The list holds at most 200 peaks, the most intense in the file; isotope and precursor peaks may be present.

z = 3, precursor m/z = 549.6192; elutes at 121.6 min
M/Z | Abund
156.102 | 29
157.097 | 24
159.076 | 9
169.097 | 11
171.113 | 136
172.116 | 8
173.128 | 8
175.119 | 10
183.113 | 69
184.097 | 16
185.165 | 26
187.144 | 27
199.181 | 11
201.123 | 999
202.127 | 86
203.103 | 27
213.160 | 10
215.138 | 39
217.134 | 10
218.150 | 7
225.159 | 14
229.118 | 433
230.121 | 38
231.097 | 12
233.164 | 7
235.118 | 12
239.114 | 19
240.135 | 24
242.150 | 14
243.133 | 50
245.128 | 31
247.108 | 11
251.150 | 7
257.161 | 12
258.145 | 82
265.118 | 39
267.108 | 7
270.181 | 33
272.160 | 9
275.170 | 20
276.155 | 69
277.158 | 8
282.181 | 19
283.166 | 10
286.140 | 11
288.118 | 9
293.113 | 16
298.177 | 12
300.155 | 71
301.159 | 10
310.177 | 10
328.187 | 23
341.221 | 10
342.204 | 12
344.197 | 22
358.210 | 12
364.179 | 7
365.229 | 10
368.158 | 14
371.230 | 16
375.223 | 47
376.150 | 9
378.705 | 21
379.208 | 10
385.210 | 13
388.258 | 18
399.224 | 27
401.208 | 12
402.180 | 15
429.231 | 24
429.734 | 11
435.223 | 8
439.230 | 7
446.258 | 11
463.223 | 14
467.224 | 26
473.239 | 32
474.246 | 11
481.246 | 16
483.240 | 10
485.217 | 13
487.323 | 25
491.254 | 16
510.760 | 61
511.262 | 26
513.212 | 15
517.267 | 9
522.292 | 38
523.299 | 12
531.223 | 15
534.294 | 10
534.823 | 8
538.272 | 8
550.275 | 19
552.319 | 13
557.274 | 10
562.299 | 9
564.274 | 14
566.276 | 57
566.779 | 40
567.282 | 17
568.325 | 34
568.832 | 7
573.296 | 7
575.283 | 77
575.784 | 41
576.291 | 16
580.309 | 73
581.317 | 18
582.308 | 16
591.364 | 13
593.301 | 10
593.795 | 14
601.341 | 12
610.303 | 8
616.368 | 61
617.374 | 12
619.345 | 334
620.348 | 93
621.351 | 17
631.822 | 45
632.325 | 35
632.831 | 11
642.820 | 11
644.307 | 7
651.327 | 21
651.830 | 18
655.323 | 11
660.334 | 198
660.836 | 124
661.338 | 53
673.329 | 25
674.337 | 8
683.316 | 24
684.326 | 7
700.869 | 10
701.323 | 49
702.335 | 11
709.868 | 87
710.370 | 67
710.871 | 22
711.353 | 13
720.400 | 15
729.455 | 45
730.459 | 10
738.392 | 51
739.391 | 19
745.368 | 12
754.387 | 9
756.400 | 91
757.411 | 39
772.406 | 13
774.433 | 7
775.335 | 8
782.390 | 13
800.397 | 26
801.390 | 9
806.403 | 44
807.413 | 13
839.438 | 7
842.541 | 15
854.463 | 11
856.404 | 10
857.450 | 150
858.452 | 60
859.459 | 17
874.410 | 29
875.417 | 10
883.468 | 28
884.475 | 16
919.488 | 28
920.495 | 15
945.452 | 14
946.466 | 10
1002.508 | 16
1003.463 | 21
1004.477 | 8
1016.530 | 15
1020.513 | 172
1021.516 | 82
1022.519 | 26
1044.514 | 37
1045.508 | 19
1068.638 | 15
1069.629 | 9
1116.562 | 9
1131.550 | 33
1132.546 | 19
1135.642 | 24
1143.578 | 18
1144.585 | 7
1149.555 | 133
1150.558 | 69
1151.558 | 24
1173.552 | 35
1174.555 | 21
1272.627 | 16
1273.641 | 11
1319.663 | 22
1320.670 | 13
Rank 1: DLVGLEYTHPFVEK [99%]
Mods: none
Molecular formula: C77H115N17O23
Monoisotopic mass: 1645.8352 Da
Precursor mass error: +0.4 ppm
Source protein: Isoleucine--tRNA ligase (ileS, O66651)
Position in protein: 299-312
Taxon: Aquifex aeolicus
Precursor neutral mass: 1645.836 Da
Order taken from the database: D1-L2, E13-K14
Identified fragments:
157.097: internal-VG
171.113: internal-GL
172.116: internal-GL isotope
185.165: internal-LV-CO
201.123: a2
202.127: a2 isotope
213.160: internal-LV
215.138: internal-LE-CO
217.134: internal-PF-CO
229.118: b2
230.121: b2 isotope
235.118: internal-HP
239.114: internal-TH
243.133: internal-LE
245.128: internal-PF
247.108: internal-YT-H2O
258.145: y2-H2O
265.118: internal-YT
270.181: internal-LVG
276.155: y2
277.158: y2 isotope
293.113: internal-EY
300.155: internal-GLE
301.159: internal-GLE isotope
310.177: y5(2+)
328.187: b3
344.197: internal-PFV
375.223: y3
378.705: y6(2+)
379.208: y6(2+) isotope
385.210: b4
399.224: internal-VGLE
402.180: internal-YTH
429.231: y7(2+)
429.734: y7(2+) isotope
473.239: internal-PFVE
474.246: internal-PFVE isotope
510.760: y8(2+)
511.262: y8(2+) isotope
522.292: y4
523.299: y4 isotope
531.223: internal-EYTH
566.276: y9-H2O(2+)
566.779: y9-H2O(2+) isotope
567.282: y9-H2O(2+) 2nd isotope
575.283: y9(2+)
575.784: y9(2+) isotope
576.291: y9(2+) 2nd isotope
619.345: y5
620.348: y5 isotope
621.351: y5 2nd isotope
631.822: y10(2+)
632.325: y10(2+) isotope
632.831: y10(2+) 2nd isotope
651.327: y11-H2O(2+)
651.830: y11-H2O(2+) isotope
660.334: y11(2+)
660.836: y11(2+) isotope
661.338: y11(2+) 2nd isotope
700.869: y12-H2O(2+)
709.868: y12(2+)
710.370: y12(2+) isotope
710.871: y12(2+) 2nd isotope
738.392: y6-H2O
739.391: y6-H2O isotope
756.400: y6
839.438: y7-H2O
857.450: y7
858.452: y7 isotope
859.459: y7 2nd isotope
1002.508: y8-H2O
1020.513: y8
1021.516: y8 isotope
1022.519: y8 2nd isotope
1131.550: y9-H2O
1132.546: y9-H2O isotope
1149.555: y9
1150.558: y9 isotope
1151.558: y9 2nd isotope
1272.627: b11
1273.641: b11 isotope
1319.663: y11
1320.670: y11 isotope

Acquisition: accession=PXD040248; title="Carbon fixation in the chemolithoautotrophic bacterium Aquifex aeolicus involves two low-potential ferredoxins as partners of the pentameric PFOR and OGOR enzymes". Taxon: Aquifex aeolicus. Experimental condition: strain: VF5; material: cells; medium: SME mineral medium with thiosulfate under H2/CO2; time: late exponential phase; extract: total protein extract (5% SDS), S-Trap digestion. Protease used: trypsin. MS instrument: Q Exactive | fragmentation: HCD.